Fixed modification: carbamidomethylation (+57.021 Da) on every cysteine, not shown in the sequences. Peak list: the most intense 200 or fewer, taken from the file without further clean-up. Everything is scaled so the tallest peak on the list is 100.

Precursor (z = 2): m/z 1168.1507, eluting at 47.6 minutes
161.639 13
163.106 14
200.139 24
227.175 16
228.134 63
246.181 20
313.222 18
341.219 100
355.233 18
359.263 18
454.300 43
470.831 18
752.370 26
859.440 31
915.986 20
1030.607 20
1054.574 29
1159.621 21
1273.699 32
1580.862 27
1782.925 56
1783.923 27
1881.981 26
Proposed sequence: NILLVSDGHLQDESLTLQLVK (prob. 90%)
Elemental formula: C103H175N27O34
Theoretical neutral mass: 2334.2795 Da
Error: +3.2 ppm
Explained intensity: 93%
Bond coverage: 9 of 20
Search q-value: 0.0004
Protein: Protein mono-ADP-ribosyltransferase PARP4 (PARP4, Q9UKK3)
Position in protein: 971-991
Taxon: Homo sapiens
Neutral mass: 2334.287 Da
Residues whose order the peaks leave open: N1-I2, S6-D7, G8-L10, Q11-D12, E13-Q18, V20-K21
Marked peaks:
a2 200.139
int(IL) 227.175
b2 228.134
y2 246.181
a3 313.222
b3 341.219
int(LQL) 355.233
y3 359.263
b4 454.300
b14-H2O++ 752.370
b16-H2O++ 859.440
b17-H2O++ 915.986
y9 1030.607
y19++ 1054.574
parent-NH3++ 1159.621
y11 1273.699
y14 1580.862
y16 1782.925
y16 isotope 1783.923
y17 1881.981

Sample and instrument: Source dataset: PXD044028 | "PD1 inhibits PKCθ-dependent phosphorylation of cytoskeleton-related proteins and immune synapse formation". Biological source: Homo sapiens. CD4 T cells lysed in Triton buffer; anti-PKCθ immunoprecipitation on protein G beads; 1D SDS-PAGE, 6 gel regions in-gel trypsin digested; nanoLC C18 40 cm, Q Exactive Plus DDA top10 HCD; fractions merged in search. Conditions of this sample: material: primary CD4 T cells; extract: anti-PKCθ immunoprecipitation. Protein digestion was performed with trypsin.